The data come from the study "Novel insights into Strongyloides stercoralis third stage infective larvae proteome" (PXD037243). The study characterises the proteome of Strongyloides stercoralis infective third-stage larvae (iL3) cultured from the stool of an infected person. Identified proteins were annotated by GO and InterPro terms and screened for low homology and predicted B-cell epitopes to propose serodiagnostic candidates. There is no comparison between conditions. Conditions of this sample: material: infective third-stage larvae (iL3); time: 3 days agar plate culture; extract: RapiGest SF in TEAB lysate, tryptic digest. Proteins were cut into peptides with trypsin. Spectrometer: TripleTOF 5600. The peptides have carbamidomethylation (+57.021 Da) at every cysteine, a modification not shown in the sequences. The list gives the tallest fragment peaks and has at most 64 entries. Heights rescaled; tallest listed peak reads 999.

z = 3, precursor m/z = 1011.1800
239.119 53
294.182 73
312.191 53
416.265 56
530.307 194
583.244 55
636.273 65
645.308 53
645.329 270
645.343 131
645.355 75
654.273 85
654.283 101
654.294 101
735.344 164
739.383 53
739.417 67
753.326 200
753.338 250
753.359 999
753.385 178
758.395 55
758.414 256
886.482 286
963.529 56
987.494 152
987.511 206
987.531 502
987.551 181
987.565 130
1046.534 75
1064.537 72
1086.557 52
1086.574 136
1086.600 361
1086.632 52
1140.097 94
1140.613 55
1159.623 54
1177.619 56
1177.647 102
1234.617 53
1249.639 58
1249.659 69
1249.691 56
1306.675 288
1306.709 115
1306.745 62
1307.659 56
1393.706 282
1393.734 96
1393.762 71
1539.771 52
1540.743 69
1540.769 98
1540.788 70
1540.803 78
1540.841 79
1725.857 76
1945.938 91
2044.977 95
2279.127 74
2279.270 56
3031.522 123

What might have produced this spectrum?
THTQDAVPLTLGQEFSGYVTQIDNGLAR
Est. probability: 0.99

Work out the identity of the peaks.
int PLT-H2O at 294.182; int PLT at 312.191; y4 at 416.265; y5 at 530.307; b5 at 583.244; b6-H2O at 636.273; y6 at 645.329; b6 at 654.283; b7-H2O at 735.344; b7 at 753.359; y7 at 758.414; y8 at 886.482; y9 at 987.531; b10-H2O at 1046.534; b10 at 1064.537; y10 at 1086.600; y21++ at 1140.097; b11-H2O at 1159.623; b11 at 1177.619; y11 at 1249.659; y12 at 1306.675; y13 at 1393.706; y14 at 1540.769; b16 at 1725.857; b18 at 1945.938; b19 at 2044.977; y21 at 2279.127; p at 3031.522

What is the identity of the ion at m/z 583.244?
Peak at m/z 583.244, assigned b5: the first 5 residues (THTQD), charge 1+.

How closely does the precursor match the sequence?
With a calculated m/z of 1011.1755, the error comes to +4.4 ppm.